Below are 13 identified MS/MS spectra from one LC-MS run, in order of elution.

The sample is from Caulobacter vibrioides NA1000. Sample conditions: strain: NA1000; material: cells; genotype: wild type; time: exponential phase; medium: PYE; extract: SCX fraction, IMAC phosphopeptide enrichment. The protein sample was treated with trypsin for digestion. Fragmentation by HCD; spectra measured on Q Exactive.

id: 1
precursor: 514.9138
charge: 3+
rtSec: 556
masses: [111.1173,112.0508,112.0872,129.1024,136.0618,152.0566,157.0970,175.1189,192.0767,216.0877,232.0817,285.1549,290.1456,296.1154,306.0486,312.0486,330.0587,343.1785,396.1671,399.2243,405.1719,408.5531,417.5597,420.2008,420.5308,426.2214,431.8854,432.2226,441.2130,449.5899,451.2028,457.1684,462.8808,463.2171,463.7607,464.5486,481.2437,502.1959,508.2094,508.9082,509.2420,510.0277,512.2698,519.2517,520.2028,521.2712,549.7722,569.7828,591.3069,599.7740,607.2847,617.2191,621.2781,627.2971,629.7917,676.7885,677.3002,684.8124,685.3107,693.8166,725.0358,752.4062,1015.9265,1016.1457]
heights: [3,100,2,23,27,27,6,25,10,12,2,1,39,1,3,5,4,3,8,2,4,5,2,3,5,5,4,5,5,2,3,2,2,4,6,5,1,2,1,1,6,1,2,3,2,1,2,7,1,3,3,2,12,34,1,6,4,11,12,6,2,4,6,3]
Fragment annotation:
- y1 +R, 175.1189
- y2 +D, 290.1456
- y3 +D, 405.1719
- y4 +D, 520.2028
- y6²⁺ +RD, 396.1671
- y10²⁺, 629.7917
- y11²⁺ +Q, 693.8166
- y11³⁺, 462.8808
- b2 +GV, 157.0970
- b3 +Q, 285.1549
- b7, 752.4062
- b9²⁺ +RD, 512.2698
- b10²⁺ +D, 569.7828
- b11²⁺ +D, 627.2971
- b12²⁺ +D, 684.8124
- y5-H2O, 617.2191
- y10-NH3²⁺, 621.2781
- y11-NH3²⁺, 685.3107
- a2, 129.1024
- parent-H2O³⁺, 508.9082
- parent-NH3³⁺, 509.2420
- imm(R-NH3), 112.0872
Best match: GVQPVRDRDDDDR
Conf.: firm
Theoretical neutral mass: 1541.7182 Da
Source protein: DEAD-box ATP-dependent RNA helicase RhpA (rhlB, A0A0H3C8I9)
Location: 484-496
Neutral mass: 1541.720 Da
Order taken from the database: G1-V2, P4-D7, R8-D9

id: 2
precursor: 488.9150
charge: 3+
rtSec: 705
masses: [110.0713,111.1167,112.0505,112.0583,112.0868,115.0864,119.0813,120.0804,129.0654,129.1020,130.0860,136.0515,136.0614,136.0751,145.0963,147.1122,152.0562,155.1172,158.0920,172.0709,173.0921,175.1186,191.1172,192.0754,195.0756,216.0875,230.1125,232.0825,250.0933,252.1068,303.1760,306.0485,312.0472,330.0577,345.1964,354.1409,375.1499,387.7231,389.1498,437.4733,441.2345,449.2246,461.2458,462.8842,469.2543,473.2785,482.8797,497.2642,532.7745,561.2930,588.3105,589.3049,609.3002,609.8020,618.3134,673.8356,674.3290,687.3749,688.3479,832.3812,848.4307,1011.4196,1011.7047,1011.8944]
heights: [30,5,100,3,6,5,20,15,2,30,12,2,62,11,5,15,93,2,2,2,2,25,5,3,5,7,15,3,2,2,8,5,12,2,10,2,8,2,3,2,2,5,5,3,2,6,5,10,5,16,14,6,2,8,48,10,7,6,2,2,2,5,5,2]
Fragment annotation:
- y1 +R, 175.1186
- y10²⁺, 497.2642
- y12²⁺ +GA, 561.2930
- y13²⁺ +N, 618.3134
- b2 +TQ, 230.1125
- y1-NH3, 158.0920
- y13-NH3²⁺, 609.8020
- y14-NH3²⁺, 673.8356
- imm(R-NH3), 112.0868
- imm(Y), 136.0751
Best match: TQNGAGYGAAGVSRR
Conf.: good
Theoretical neutral mass: 1463.7229 Da
Source protein: Carboxypeptidase Q (CCNA_02627, A0A0H3CB13)
Location: 160-174
Neutral mass: 1463.723 Da
Order taken from the database: T1-Q2, G4-A5, G6-R14

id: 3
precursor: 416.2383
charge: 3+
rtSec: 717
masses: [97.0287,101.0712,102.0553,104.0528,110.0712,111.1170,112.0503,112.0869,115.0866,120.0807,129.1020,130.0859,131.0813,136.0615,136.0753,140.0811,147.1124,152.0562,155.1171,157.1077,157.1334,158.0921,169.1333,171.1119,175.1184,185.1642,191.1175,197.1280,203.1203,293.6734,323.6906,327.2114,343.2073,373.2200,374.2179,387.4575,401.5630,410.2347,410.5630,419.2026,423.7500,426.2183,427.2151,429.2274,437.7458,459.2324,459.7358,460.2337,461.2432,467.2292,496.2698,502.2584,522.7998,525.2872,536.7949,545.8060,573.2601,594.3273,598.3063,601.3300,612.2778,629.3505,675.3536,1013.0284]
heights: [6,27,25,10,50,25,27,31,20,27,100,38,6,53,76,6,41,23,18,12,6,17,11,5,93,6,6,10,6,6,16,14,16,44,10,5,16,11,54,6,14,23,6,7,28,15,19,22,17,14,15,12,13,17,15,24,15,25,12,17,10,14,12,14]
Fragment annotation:
- y1 +R, 175.1184
- y3 +PT, 373.2200
- y4 +E, 502.2584
- y5 +V, 601.3300
- y8²⁺ +AYR, 496.2698
- y9²⁺ +V, 545.8060
- b3 +RVA, 327.2114
- b5²⁺ +YR, 323.6906
- b7²⁺ +VE, 437.7458
- b9²⁺ +PT, 536.7949
- y1-H2O, 157.1077
- y1-NH3, 158.0921
- b2-NH3²⁺, 120.0807
- b5-NH3, 629.3505
- b7-NH3²⁺, 429.2274
- parent-H2O³⁺, 410.2347
- parent-NH3³⁺, 410.5630
- int(VEPT), 427.2151
- imm(E), 102.0553
- imm(R-NH3), 112.0869
- imm(Y), 136.0753
Best match: RVAYRVEPTR
Conf.: firm
Theoretical neutral mass: 1245.6942 Da
Source protein: DNA-directed RNA polymerase subunit alpha (rpoA, B8H4F8)
Location: 181-190
Neutral mass: 1245.693 Da
Order taken from the database: Y4-R5, P8-T9

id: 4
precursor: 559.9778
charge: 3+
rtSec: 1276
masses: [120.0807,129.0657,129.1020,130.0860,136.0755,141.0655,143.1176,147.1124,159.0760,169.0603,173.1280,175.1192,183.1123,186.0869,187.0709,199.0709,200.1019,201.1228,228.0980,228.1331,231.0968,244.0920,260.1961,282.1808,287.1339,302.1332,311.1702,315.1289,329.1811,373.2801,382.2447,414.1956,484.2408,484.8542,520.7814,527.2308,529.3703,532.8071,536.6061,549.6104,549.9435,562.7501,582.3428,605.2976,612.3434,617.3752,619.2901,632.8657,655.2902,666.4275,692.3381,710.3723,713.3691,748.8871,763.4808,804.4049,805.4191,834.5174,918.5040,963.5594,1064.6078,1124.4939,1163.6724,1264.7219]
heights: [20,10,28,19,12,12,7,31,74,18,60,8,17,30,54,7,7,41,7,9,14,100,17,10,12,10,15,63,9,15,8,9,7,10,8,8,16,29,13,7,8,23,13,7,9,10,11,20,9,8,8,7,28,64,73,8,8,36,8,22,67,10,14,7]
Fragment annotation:
- y1 +K, 147.1124
- y2 +L, 260.1961
- y3 +L, 373.2801
- y5 +GV, 529.3703
- y6 +H, 666.4275
- y7 +P, 763.4808
- y7²⁺, 382.2447
- y8 +A, 834.5174
- y9 +E, 963.5594
- y10 +T, 1064.6078
- y10²⁺, 532.8071
- y11 +V, 1163.6724
- y11²⁺, 582.3428
- y12 +T, 1264.7219
- y12²⁺, 632.8657
- b2 +DA, 187.0709
- b3 +G, 244.0920
- b4 +A, 315.1289
- b5 +V, 414.1956
- y1-H2O, 129.1020
- y1-NH3, 130.0860
- b2-H2O, 169.0603
- a2, 159.0760
- a4, 287.1339
- int(AG), 129.0657
- int(VT-CO), 173.1280
- int(VT-H2O), 183.1123
- int(AGA), 200.1019
- int(VT), 201.1228
- int(GAV), 228.1331
- int(TE), 231.0968
- int(TEA), 302.1332
- int(GAVT), 329.1811
- int(PHGVLL), 617.3752
Best match: DAGAVTVTEAPHGVLLK
Conf.: firm
Theoretical neutral mass: 1676.9097 Da
Source protein: Superoxide dismutase [Cu-Zn] (sodC, P20379)
Location: 38-54
Neutral mass: 1676.912 Da
Order taken from the database: D1-A2, G13-V14

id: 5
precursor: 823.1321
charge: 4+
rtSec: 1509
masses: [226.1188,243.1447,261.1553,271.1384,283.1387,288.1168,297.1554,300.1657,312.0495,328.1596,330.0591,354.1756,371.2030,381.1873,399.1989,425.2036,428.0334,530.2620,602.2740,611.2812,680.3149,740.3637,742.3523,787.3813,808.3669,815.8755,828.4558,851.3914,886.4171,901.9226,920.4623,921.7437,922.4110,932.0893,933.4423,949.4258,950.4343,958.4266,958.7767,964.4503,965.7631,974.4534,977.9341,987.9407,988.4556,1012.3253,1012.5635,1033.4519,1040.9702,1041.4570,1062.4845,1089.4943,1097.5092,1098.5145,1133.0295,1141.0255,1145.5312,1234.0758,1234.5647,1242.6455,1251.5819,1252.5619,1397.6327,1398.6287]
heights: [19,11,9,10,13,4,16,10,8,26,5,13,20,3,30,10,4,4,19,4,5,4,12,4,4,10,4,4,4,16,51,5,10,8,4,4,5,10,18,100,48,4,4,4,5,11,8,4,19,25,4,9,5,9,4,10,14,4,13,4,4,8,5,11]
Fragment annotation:
- y2 +NK, 261.1553
- y5 +PDE, 602.2740
- y7 +GK, 787.3813
- y13²⁺, 815.8755
- y14²⁺ +A, 851.3914
- y15²⁺ +T, 901.9226
- y17²⁺ +YD, 1040.9702
- y18²⁺ +L, 1097.5092
- y19²⁺ +S, 1141.0255
- y20²⁺ +W, 1234.0758
- y23²⁺ +PTE, 1397.6327
- y23³⁺, 932.0893
- y24³⁺ +P, 964.4503
- b4, 271.1384
- b5 +G, 328.1596
- b6 +A, 399.1989
- y2-H2O, 243.1447
- y16-H2O²⁺, 950.4343
- b6-H2O, 381.1873
- a5, 300.1657
- a6, 371.2030
- int(GAP), 226.1188
- int(DTA), 288.1168
- int(AGAP), 297.1554
- int(PPTE), 425.2036
- int(PPTEW), 611.2812
Best match: AGAAGAPPTEWSLYDTAYTERYMGKPDENK
Conf.: good
Theoretical neutral mass: 3288.5034 Da
Source protein: Xaa-pro dipeptidyl-peptidase (CCNA_02237, A0A0H3CBJ5)
Location: 622-651
Neutral mass: 3288.499 Da
Order taken from the database: A1-A4, P8-E10, Y14-D15, Y18-M23, G24-K25, P26-E28, N29-K30

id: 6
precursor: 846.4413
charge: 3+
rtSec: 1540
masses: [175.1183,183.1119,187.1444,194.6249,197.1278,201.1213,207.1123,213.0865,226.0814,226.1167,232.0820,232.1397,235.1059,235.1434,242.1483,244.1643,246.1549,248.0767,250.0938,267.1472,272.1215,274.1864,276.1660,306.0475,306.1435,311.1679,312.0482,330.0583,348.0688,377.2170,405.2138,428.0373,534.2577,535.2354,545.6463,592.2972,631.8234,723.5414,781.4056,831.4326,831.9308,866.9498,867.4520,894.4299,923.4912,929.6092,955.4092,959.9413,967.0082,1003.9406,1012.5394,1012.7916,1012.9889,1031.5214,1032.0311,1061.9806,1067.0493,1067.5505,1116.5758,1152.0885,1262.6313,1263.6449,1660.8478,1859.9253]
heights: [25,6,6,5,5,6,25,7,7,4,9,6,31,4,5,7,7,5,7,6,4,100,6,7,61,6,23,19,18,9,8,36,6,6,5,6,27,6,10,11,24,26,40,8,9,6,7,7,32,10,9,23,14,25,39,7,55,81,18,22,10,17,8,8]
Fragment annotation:
- y1 +R, 175.1183
- y2 +V, 274.1864
- y15²⁺, 831.4326
- y16²⁺ +A, 866.9498
- y17²⁺ +L, 923.4912
- y18²⁺ +S, 967.0082
- y19²⁺ +E, 1031.5214
- y20²⁺ +A, 1067.0493
- y21²⁺ +V, 1116.5758
- y22²⁺ +A, 1152.0885
- b2 +AY, 235.1059
- b3 +A, 306.1435
- b4 +V, 405.2138
- a2, 207.1123
- a4, 377.2170
- int(SL-H2O), 183.1119
- int(SL), 201.1213
- int(AVA), 242.1483
- y16²⁺ 13C, 867.4520
- y19²⁺ 13C, 1032.0311
- y20²⁺ 13C, 1067.5505
Best match: AYAVAESLATSNGPIGRVEYVDVR
Conf.: good
Theoretical neutral mass: 2536.2922 Da
Source protein: N-succinylarginine dihydrolase 2 (astB2, Q9A7W1)
Location: 333-356
Neutral mass: 2536.302 Da
Order taken from the database: A1-Y2, T10-D22

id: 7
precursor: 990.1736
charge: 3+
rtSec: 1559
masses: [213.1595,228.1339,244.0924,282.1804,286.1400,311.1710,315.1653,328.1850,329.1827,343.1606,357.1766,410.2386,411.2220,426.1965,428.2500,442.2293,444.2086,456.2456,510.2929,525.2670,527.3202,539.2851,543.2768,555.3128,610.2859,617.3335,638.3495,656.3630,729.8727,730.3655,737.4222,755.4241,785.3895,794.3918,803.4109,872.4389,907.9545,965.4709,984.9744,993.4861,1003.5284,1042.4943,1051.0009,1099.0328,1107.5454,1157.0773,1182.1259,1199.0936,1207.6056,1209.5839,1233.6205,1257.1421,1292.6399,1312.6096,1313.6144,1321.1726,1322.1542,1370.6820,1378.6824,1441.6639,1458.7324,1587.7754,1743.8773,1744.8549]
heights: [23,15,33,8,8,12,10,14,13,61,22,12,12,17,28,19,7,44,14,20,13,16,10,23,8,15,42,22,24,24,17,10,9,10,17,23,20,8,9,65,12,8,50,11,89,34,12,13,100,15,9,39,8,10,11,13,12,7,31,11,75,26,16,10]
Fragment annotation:
- y5, 617.3335
- y6 +W, 803.4109
- y8 +TV, 1003.5284
- y10 +TE, 1233.6205
- y12 +PQ, 1458.7324
- y12²⁺, 729.8727
- y13 +E, 1587.7754
- y13²⁺, 794.3918
- y15 +GV, 1743.8773
- y15²⁺, 872.4389
- y16²⁺ +A, 907.9545
- y18²⁺ +GN, 993.4861
- y19²⁺ +D, 1051.0009
- y20²⁺ +L, 1107.5454
- y21²⁺ +V, 1157.0773
- y22²⁺ +T, 1207.6056
- y23²⁺ +V, 1257.1421
- y24²⁺ +A, 1292.6399
- y25²⁺ +G, 1321.1726
- y26²⁺ +D, 1378.6824
- b2 +VL, 213.1595
- b3 +D, 328.1850
- b5 +GA, 456.2456
- b6 +V, 555.3128
- b7 +T, 656.3630
- b8 +V, 755.4241
- y3-H2O, 315.1653
- y4-NH3, 444.2086
- y13-H2O²⁺, 785.3895
- y18-NH3²⁺, 984.9744
- y19-NH3²⁺, 1042.4943
- y20-NH3²⁺, 1099.0328
- y22-NH3²⁺, 1199.0936
- b7-H2O, 638.3495
- b8-H2O, 737.4222
- a5, 428.2500
- a6, 527.3202
- int(GAV), 228.1339
- int(DGA), 244.0924
- int(LDG), 286.1400
- int(GAVT), 329.1827
- int(DGAV), 343.1606
- int(LDGA), 357.1766
Best match: VLDGAVTVLDGNAGVEPQTETVWRQADK
Conf.: firm
Theoretical neutral mass: 2967.4938 Da
Source protein: Elongation factor G (fusA, B8H414)
Location: 98-125
Neutral mass: 2967.499 Da
Order taken from the database: V1-L2, G11-N12, G14-V15, P17-Q18, T19-E20, T21-V22, R24-K28

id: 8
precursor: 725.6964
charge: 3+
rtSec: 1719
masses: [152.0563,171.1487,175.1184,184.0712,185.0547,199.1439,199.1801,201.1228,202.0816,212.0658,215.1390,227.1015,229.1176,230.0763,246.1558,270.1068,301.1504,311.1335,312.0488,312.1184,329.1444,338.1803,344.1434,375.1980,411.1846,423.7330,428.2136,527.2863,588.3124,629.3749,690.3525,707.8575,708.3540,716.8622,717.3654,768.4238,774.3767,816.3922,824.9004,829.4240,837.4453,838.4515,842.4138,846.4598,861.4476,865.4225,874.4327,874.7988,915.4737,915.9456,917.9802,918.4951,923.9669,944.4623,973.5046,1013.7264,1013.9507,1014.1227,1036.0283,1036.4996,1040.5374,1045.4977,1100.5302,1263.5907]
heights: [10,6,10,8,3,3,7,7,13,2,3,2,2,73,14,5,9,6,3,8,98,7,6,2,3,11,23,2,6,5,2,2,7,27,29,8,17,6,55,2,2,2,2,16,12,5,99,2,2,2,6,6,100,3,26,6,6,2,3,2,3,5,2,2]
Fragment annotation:
- y1 +R, 175.1184
- y2 +A, 246.1558
- y3 +E, 375.1980
- y7, 846.4598
- y7²⁺, 423.7330
- y10²⁺ +LTD, 588.3124
- y12²⁺ +QE, 716.8622
- y13²⁺ +D, 774.3767
- y14²⁺ +T, 824.9004
- y15²⁺ +V, 874.4327
- y16²⁺ +V, 923.9669
- y17²⁺ +V, 973.5046
- b2 +ND, 230.0763
- b3 +V, 329.1444
- b4 +V, 428.2136
- b5 +V, 527.2863
- y8-NH3, 944.4623
- y9-NH3, 1045.4977
- y12-H2O²⁺, 707.8575
- y12-NH3²⁺, 708.3540
- y14-NH3²⁺, 816.3922
- y15-H2O²⁺, 865.4225
- b2-H2O, 212.0658
- b3-H2O, 311.1335
- b3-NH3, 312.1184
- b4-NH3, 411.1846
- a2, 202.0816
- a3, 301.1504
- int(VV-CO), 171.1487
- int(VV), 199.1439
- int(VT), 201.1228
- int(LT), 215.1390
- y12²⁺ 13C, 717.3654
Best match: NDVVVTDQELTDAIMREAR
Conf.: firm
Theoretical neutral mass: 2174.0637 Da
Source protein: Trigger factor (tig, B8GX17)
Location: 370-388
Neutral mass: 2174.067 Da
Order taken from the database: N1-D2, Q8-E9, L10-D12, A13-R16

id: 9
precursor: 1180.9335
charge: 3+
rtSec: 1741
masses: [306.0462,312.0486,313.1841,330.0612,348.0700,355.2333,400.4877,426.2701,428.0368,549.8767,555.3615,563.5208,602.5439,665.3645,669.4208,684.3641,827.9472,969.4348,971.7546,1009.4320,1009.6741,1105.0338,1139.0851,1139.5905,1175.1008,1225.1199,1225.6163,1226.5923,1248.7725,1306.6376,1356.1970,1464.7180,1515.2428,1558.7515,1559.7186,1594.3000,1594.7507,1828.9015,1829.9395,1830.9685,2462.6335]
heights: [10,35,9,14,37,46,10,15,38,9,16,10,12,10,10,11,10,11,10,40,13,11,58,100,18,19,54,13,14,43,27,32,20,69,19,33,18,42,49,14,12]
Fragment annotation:
- y5, 555.3615
- y16, 1828.9015
- y20²⁺, 1139.0851
- y22²⁺ +GD, 1225.1199
- y23²⁺ +Y, 1306.6376
- y24²⁺ +V, 1356.1970
- b3 +ILQ, 355.2333
- b4 +A, 426.2701
- b7-NH3, 684.3641
- b15-NH3, 1558.7515
- int(LQA), 313.1841
- y20²⁺ 13C, 1139.5905
- y22²⁺ 13C, 1225.6163
Best match: ILQASTSEVYGDPTIHPQVESYWGNVNPIGLR
Conf.: good
Theoretical neutral mass: 3539.7685 Da
Source protein: dTDP-glucose 4,6-dehydratase (CCNA_01204, A0A0H3C7D3)
Location: 112-143
Neutral mass: 3539.779 Da
Order taken from the database: I1-Q3, S5-E8, G11-D12, P13-H16, P17-N27, P28-R32

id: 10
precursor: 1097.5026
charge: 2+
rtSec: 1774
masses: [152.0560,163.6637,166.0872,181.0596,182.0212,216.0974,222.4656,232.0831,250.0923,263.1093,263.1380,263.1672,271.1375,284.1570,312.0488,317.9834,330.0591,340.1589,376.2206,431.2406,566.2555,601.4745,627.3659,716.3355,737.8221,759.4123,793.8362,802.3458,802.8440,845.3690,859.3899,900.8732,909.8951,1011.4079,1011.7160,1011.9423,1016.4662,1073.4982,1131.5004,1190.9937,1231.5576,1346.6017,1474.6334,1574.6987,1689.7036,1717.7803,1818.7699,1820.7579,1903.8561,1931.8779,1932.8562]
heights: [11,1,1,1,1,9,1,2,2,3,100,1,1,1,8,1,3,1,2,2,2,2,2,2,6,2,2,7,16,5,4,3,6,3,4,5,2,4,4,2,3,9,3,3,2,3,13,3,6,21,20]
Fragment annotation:
- y1 +F, 166.0872
- y2 +P, 263.1380
- y3 +I, 376.2206
- b2 +SQ, 216.0974
- b10, 1073.4982
- b12 +SA, 1231.5576
- b13 +D, 1346.6017
- b15 +LD, 1574.6987
- b16 +D, 1689.7036
- b16²⁺, 845.3690
- b17 +E, 1818.7699
- b17²⁺, 909.8951
- b18 +I, 1931.8779
- y9-H2O, 1016.4662
- b17-H2O²⁺, 900.8732
- a18, 1903.8561
Best match: SQPSGPRESFSADLDDEIPF
Conf.: good
Theoretical neutral mass: 2192.9862 Da
Source protein: Single-stranded DNA-binding protein (ssb, Q9A894)
Location: 148-167
Neutral mass: 2192.991 Da
Order taken from the database: S1-Q2, P3-F10, S11-A12, L14-D15

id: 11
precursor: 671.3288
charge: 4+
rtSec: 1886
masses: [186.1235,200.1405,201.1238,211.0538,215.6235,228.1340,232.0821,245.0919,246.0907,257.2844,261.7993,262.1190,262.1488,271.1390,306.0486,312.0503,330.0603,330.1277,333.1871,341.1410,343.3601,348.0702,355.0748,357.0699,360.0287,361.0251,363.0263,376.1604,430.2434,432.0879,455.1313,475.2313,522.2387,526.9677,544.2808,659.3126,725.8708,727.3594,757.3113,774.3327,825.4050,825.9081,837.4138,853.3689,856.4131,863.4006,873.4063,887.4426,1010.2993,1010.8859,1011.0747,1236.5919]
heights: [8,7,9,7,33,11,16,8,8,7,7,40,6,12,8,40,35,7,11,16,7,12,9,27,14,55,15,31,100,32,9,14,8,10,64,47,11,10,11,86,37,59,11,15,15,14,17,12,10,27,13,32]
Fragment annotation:
- y2 +SR, 262.1488
- y3 +A, 333.1871
- y4 +P, 430.2434
- y4²⁺, 215.6235
- y5 +N, 544.2808
- y6 +D, 659.3126
- y7 +D, 774.3327
- y8 +V, 873.4063
- y15²⁺, 863.4006
- b2 +FN, 262.1190
- b3 +N, 376.1604
- b4 +V, 475.2313
- y7-NH3, 757.3113
- b2-NH3, 245.0919
- b7-H2O, 727.3594
- int(NL-CO), 200.1405
- int(NL), 228.1340
- int(NVG), 271.1390
- int(DDV), 330.1277
Best match: FNNVGVNLVWSHLDDVVDDNPASR
Conf.: good
Theoretical neutral mass: 2681.2834 Da
Source protein: TonB-dependent receptor (CCNA_02910, A0A0H3CBS1)
Location: 885-908
Neutral mass: 2681.286 Da
Order taken from the database: F1-N2, G5-V9, W10-V16, S23-R24

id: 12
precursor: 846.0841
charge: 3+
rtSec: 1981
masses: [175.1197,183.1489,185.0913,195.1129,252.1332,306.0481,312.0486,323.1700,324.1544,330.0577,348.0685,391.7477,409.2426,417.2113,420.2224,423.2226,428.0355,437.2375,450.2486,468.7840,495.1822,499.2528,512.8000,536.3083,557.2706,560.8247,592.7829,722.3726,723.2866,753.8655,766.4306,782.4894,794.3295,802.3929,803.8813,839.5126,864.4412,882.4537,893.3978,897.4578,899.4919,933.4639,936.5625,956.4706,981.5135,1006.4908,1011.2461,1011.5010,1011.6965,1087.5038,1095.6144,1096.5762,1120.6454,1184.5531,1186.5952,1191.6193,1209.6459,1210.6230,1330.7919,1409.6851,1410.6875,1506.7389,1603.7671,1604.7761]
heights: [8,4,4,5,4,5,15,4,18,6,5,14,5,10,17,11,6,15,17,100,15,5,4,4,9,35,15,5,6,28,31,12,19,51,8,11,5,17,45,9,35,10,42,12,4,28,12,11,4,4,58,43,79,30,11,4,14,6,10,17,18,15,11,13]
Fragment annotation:
- y3 +FEK, 423.2226
- y4 +I, 536.3083
- y6 +AD, 722.3726
- y8 +SF, 956.4706
- y9 +M, 1087.5038
- y10 +P, 1184.5531
- y10²⁺, 592.7829
- y13 +PGA, 1409.6851
- y14 +P, 1506.7389
- y14²⁺, 753.8655
- y15 +P, 1603.7671
- y15²⁺, 802.3929
- b10, 933.4639
- b6-H2O, 499.2528
- y13 13C, 1410.6875
- y15 13C, 1604.7761
Best match: VSTASAPTFAPPPGAPMSFADIFEK
Conf.: good
Theoretical neutral mass: 2535.2356 Da
Source protein: DegP/HtrA-family serine protease (CCNA_02846, A0A0H3CA51)
Location: 43-67
Neutral mass: 2535.230 Da
Order taken from the database: V1-A10, P13-A15, S18-F19, A20-D21, F23-K25

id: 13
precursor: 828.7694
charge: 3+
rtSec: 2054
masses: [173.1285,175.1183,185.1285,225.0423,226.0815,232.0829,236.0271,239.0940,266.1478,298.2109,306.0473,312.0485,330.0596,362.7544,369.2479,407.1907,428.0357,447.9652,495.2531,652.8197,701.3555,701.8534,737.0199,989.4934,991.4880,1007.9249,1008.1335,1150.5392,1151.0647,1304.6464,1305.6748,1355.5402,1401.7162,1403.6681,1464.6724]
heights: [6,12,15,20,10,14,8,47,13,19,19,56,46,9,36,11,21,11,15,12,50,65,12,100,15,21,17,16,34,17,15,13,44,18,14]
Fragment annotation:
- y9, 989.4934
- y9²⁺, 495.2531
- y12 +PAF, 1304.6464
- y12²⁺, 652.8197
- y13 +P, 1401.7162
- y13²⁺, 701.3555
- b2 +AL, 185.1285
- b3 +L, 298.2109
- b4 +A, 369.2479
- int(PPA), 266.1478
- y13²⁺ 13C, 701.8534
Best match: ALLALAETWNPPAFPLSGEEVMK
Conf.: good
Theoretical neutral mass: 2483.2770 Da
Source protein: Poly(A) polymerase/tRNA-nucleotidyltransferase (CCNA_00413, A0A0H3C6S6)
Location: 350-372
Neutral mass: 2483.286 Da
Order taken from the database: A1-L2, L5-N10, P12-F14, P15-K23